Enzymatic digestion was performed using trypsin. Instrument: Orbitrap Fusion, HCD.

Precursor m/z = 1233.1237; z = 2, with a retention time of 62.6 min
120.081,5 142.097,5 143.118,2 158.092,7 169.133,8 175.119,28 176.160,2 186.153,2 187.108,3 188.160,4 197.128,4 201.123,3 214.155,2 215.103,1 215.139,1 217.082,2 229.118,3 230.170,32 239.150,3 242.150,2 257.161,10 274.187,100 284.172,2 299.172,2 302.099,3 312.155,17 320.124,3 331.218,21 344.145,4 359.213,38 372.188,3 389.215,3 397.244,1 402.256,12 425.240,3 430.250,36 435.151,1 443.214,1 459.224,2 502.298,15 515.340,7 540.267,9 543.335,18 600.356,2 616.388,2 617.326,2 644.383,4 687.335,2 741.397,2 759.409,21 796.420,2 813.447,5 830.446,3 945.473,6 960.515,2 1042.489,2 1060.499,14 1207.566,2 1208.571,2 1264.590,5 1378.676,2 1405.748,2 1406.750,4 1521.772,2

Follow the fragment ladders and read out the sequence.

Precursor m/z 1233.1237, charge 2+, neutral mass 2464.233 Da.

y series | from C-terminus | start H2O + H+ (19.018):
y1 175.119: +156.101 = R
y2 274.187: +99.068 = V
y3 389.215: +115.028 = D
y4 502.298: +113.083 = L/I
y5 617.326: +115.028 = D
y7 813.447: +196.121 = a gap (could be P + V, in either order)
y8 960.515: +147.068 = F
y? 1405.748: +445.233 = an unresolved gap
Last y ion to MH+: 1059.49 = an unresolved gap

b ladder (N-terminus first), start = proton (1.007):
b1 359.213: +358.206 = E with the terminal +229.16
b2 430.250: +71.037 = A
b3 543.335: +113.085 = L/I
b4 644.383: +101.048 = T
b5 759.409: +115.026 = D
b6 830.446: +71.037 = A
b7 945.473: +115.027 = D
b8 1060.499: +115.026 = D
b9 1207.566: +147.067 = F
b10 1264.590: +57.024 = G

Between the cleavages of b 1264.590 and y 960.515, by the precursor mass: 241.14 = a gap (could be L/I + Q, in either order)

These steps get as far as [TMT6plex]-EALTDADDFG{241.14}F{196.121}DLDVR, leaving the gaps open. Each L may be isoleucine.

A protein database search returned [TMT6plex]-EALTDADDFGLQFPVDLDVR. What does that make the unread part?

241.14: LQ, 241.143 by calculation
196.121: PV, 196.121 by calculation
Peptide mass: 2464.232 Da (calculated).

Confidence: high
Peaks accounted for: 120.081 F immonium, 158.092 y1-NH3, 169.133 internal-PV-CO, 175.119 y1, 187.108 internal-VD-CO, 197.128 internal-PV, 201.123 internal-DL-CO, 214.155 internal-LQ-CO, 215.103 internal-VD, 215.139 internal-LT, 217.082 internal-TD, 229.118 internal-DL, 230.170 whole tag, 242.150 internal-LQ, 257.161 y2-NH3, 274.187 y2, 299.172 internal-GLQ, 302.099 internal-DAD, 312.155 internal-PVD, 320.124 internal-DFG, 331.218 a1, 344.145 internal-DLD, 359.213 b1, 372.188 y3-NH3, 389.215 y3, 402.256 a2, 425.240 internal-PVDL, 430.250 b2, 435.151 internal-DDFG, 443.214 internal-VDLD, 459.224 internal-FPVD, 502.298 y4, 515.340 a3, 540.267 internal-PVDLD, 543.335 b3, 616.388 a4, 617.326 y5, 644.383 b4, 741.397 b5-H2O, 759.409 b5, 796.420 y7-NH3, 813.447 y7, 830.446 b6, 945.473 b7, 960.515 y8, 1042.489 b8-H2O, 1060.499 b8, 1207.566 b9, 1208.571 b9 iso1, 1264.590 b10, 1405.748 y12, 1406.750 y12 iso1